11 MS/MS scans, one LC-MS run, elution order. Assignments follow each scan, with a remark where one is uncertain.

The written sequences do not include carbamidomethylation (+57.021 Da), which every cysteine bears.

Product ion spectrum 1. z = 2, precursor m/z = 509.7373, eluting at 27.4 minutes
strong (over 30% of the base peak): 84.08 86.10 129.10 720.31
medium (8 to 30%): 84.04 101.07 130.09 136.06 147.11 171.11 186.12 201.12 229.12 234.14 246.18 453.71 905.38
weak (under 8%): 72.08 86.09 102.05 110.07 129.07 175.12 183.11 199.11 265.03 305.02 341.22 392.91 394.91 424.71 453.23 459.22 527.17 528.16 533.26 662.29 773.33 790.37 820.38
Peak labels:
147.11,y1 +K
246.18,y2 +V
533.26,y5 +GDD
662.29,y6 +E
790.37,y7 +Q
905.38,y8 +D
229.12,b2 +LD
129.10,y1-H2O
130.09,y1-NH3
773.33,y7-NH3
201.12,a2
72.08,immonium V
84.04,immonium E-H2O
84.08,immonium K-NH3
86.10,immonium L/I
101.07,immonium Q
102.05,immonium E
Peptide matches: {"LDQEGDDVK": "99%"}
Mods: none
Mass error: -1.4 ppm
Cleavages seen: 6 of 8
Residues the ladder does not order: G5-D7

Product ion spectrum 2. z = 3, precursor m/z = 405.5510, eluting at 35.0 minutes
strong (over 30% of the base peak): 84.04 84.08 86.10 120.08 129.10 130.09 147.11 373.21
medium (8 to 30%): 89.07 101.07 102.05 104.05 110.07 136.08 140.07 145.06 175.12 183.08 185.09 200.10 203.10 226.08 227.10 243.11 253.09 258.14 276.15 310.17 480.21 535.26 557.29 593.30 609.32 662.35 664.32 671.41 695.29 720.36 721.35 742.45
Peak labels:
147.11,y1 +K
276.15,y2 +E
373.21,y3 +P
671.41,y6 +GKI
742.45,y7 +A
129.10,y1-H2O
130.09,y1-NH3
258.14,y2-H2O
203.10,a2
84.04,immonium E-H2O
84.08,immonium K-NH3
86.10,immonium L/I
101.07,immonium Q
102.05,immonium E
Peptide matches: {"TENQAGKIPEK": "99%"}
Mods: none
Mass error: +0.7 ppm
Cleavages seen: 5 of 10
Residues the ladder does not order: T1-Q4, G6-I8

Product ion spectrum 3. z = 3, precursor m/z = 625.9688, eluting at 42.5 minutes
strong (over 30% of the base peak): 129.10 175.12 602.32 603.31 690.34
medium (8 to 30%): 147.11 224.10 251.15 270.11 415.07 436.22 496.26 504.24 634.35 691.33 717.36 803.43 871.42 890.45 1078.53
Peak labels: -
Peptide matches: unidentified

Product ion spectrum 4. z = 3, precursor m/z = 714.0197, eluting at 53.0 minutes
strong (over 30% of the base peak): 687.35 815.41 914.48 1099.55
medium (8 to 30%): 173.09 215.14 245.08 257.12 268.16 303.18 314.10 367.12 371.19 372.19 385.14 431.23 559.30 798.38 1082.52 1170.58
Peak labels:
303.18,y2 +QR
431.23,y3 +Q
559.30,y4 +Q
687.35,y5 +Q
815.41,y6 +Q
914.48,y7 +V
1099.55,y9 +GQ
1170.58,y10 +A
245.08,b2 +ED
798.38,y6-NH3
1082.52,y9-NH3
314.10,b3-H2O
385.14,b4-H2O
173.09,internal AT
257.12,internal QQ
268.16,internal APV
Peptide matches: {"EDSAPVATGAAAGQVQQQQQR": "90%"}
Mods: none
Mass error: +3.2 ppm
Cleavages seen: 9 of 20
Species: Macaca mulatta
Residues the ladder does not order: E1-D2, S3-A11, G13-Q14, Q20-R21

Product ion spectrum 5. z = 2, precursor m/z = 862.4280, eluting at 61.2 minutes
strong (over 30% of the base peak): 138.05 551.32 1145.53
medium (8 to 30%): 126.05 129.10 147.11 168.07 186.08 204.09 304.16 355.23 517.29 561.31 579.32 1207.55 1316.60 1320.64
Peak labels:
147.11,y1 +K
517.29,y4 +LQE
1145.53,y10
355.23,b3 +LIQ
579.32,b5 +SH
1207.55,b11
1320.64,b12 +L
129.10,y1-H2O
561.31,b5-H2O
551.32,a5
Peptide matches: {"LIQSHPESAEDLQEK": "90%"}
Mods: none
Mass error: -0.6 ppm
Cleavages seen: 5 of 14
Residues the ladder does not order: L1-Q3, S4-H5, P6-D11, Q13-E14

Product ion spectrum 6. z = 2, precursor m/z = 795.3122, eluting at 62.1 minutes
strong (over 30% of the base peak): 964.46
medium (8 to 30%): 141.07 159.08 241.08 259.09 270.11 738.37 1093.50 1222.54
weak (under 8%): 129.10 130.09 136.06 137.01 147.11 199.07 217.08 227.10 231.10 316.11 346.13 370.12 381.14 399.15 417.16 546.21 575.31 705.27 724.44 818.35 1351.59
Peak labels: -
Peptide matches: no confident match

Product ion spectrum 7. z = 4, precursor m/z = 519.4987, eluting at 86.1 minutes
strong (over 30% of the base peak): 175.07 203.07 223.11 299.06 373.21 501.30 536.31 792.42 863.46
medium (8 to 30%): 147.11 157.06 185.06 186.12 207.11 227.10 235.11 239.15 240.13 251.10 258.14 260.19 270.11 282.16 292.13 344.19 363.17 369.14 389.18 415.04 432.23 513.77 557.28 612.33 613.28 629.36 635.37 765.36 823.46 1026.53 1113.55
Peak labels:
147.11,y1 +K
373.21,y3 +PE
501.30,y4 +K
629.36,y5 +Q
792.42,y6 +Y
863.46,y7 +A
432.23,y7++
1026.53,y8 +Y
513.77,y8++
1113.55,y9 +S
557.28,y9++
765.36,y13++
203.07,b2 +DS
223.11,b5++ +GGK
258.14,y2-H2O
612.33,y5-NH3
185.06,b2-H2O
175.07,a2
186.12,internal GK
207.11,internal FS-CO
227.10,internal PE
235.11,internal FS
251.10,internal SY
270.11,internal PGD
292.13,internal YQ
344.19,internal GGKT
363.17,internal AYQ
Peptide matches: {"DSGGKTPGDFSYAYQKPEK": "99%"}
Mods: none
Mass error: +0.6 ppm
Cleavages seen: 11 of 18
Residues the ladder does not order: D1-S2, G3-K5, P7-F10, P17-E18

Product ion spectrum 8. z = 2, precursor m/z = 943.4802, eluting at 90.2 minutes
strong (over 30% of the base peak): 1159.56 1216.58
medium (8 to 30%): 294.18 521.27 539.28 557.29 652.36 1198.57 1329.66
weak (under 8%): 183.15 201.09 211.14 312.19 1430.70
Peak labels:
1159.56,y11
1216.58,y12 +G
1329.66,y13 +I
1430.70,y14 +T
557.29,b6
1198.57,y12-H2O
539.28,b6-H2O
652.36,b7-H2O
183.15,internal PL-CO
211.14,internal PL
294.18,internal PLT-H2O
312.19,internal PLT
Peptide matches: {"TGSPLTIGPGNDQSATEIK": "60%"}

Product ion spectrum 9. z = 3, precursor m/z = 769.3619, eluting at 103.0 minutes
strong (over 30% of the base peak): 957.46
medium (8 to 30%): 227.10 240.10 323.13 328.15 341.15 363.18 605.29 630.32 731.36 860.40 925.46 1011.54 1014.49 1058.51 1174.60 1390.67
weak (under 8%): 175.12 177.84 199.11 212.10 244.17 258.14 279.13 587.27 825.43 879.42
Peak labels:
175.12,y1 +R
630.32,y5
731.36,y6 +T
860.40,y7 +E
957.46,y8 +P
1058.51,y9 +T
605.29,b5
240.10,b2-H2O
341.15,b3-H2O
199.11,internal TP
227.10,internal PE
258.14,internal VSA
328.15,internal TPE
Peptide matches: {"EQTFVSAAGDELTPETPTQER": "90%"}
Mods: none
Mass error: -3.1 ppm
Cleavages seen: 7 of 20
Residues the ladder does not order: E1-V5, S6-L12, P17-E20

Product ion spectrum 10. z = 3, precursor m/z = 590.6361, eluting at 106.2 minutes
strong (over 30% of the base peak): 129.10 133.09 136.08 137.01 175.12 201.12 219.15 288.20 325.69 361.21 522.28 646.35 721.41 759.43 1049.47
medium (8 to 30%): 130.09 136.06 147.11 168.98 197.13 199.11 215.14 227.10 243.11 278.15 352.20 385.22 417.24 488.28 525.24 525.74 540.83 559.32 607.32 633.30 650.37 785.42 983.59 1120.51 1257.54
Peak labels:
147.11,y1 +K
278.15,y2 +M
1049.47,y9
525.24,y9++
1120.51,y10 +A
385.22,b3 +RVE
522.28,b4 +H
650.37,b5 +K
325.69,b5++
721.41,b6 +A
361.21,b6++
129.10,y1-H2O
130.09,y1-NH3
352.20,b6-H2O++
525.74,y9++ M+1
Peptide matches: {"RVEHKAPEDTVTEMK": "99%"}
Mods: none
Mass error: +4.9 ppm
Cleavages seen: 6 of 14
Residues the ladder does not order: R1-E3, P7-E13

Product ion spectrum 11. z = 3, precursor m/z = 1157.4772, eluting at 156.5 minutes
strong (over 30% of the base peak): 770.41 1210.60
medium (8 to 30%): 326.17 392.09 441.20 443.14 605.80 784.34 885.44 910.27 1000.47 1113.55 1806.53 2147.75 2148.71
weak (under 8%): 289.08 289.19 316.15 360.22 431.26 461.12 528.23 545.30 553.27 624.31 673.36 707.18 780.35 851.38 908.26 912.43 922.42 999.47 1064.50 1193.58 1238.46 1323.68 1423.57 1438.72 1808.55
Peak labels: -
Peptide matches: no peptide assigned

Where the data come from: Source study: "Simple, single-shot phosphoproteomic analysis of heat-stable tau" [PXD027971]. Species listed for the study: Macaca mulatta and Rattus norvegicus. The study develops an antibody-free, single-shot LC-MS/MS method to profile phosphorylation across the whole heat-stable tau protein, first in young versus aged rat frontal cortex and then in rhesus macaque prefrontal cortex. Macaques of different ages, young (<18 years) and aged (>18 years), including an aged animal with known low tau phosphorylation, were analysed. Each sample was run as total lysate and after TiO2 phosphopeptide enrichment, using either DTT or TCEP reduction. Sample details: material: dorsolateral prefrontal cortex; time: 28.6 years of age; age group: aged; extract: heat-stable fraction, total lysate (unenriched). Digestion enzyme: trypsin. Data were collected on Q Exactive.